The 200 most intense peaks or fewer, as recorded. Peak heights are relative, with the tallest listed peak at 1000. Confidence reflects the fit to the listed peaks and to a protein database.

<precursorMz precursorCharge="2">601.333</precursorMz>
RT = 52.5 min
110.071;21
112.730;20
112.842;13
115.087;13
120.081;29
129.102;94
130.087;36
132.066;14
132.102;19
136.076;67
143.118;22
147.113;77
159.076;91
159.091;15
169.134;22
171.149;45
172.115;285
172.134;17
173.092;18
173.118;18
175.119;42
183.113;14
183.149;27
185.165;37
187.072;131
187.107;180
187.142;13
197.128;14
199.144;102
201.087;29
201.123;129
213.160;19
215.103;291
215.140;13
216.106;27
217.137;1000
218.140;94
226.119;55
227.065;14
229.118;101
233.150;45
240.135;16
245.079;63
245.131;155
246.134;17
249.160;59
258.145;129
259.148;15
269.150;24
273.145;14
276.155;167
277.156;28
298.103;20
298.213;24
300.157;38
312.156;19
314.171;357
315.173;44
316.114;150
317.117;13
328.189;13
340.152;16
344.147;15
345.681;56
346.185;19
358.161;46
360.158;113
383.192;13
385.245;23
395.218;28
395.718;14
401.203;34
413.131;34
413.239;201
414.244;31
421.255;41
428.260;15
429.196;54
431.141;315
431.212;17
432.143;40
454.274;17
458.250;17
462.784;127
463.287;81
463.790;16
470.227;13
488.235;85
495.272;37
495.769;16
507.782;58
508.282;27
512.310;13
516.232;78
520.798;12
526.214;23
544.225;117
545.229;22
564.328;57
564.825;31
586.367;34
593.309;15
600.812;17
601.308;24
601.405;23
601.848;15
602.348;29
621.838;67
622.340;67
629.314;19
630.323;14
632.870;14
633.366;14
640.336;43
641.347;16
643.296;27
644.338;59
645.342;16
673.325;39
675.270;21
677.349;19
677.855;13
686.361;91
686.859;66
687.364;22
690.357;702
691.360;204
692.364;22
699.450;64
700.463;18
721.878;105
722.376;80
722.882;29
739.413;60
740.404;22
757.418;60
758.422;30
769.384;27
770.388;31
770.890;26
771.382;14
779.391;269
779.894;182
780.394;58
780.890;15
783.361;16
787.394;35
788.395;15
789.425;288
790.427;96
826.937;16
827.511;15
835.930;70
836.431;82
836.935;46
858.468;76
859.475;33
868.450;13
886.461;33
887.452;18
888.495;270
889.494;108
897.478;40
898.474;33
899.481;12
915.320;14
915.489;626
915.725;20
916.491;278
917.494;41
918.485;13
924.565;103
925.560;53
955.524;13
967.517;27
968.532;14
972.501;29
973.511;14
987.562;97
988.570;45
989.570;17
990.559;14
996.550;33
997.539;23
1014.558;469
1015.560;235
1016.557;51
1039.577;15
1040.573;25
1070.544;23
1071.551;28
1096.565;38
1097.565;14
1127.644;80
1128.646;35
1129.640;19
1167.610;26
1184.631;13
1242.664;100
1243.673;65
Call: DVVVVPGDFVR (confidence 99%)
Modified residues: none; Theoretical neutral mass: 1200.6503 Da; Intensity explained: 25%; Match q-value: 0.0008; Observed mass: 1200.651 Da; Residues the ladder does not order: D1-V2, G7-D8, F9-V10
Ions assigned:
120.081  immonium F
175.119  y1
187.107  a2
215.103  b2
216.106  b2 M+1
298.213  internal-VVV
314.171  b3
315.173  b3 M+1
345.681  y6^2
346.185  y6^2 M+1
385.245  a4
395.218  y7^2
395.718  y7^2 M+1
413.239  b4
414.244  b4 M+1
421.255  y3
512.310  b5
593.309  y5
673.325  y6-NH3
690.357  y6
691.360  y6 M+1
692.364  y6 M+2
789.425  y7
790.427  y7 M+1
888.495  y8
889.494  y8 M+1
987.562  y9
988.570  y9 M+1
989.570  y9 M+2

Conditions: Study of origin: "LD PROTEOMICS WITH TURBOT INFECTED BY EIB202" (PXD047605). Sample origin: Scophthalmus maximus. Recorded for this sample: material: liver lipid droplets; time: 48 hours post-injection; treatment: PBS injection (control). Protease: trypsin. Acquired on Q Exactive HF with HCD.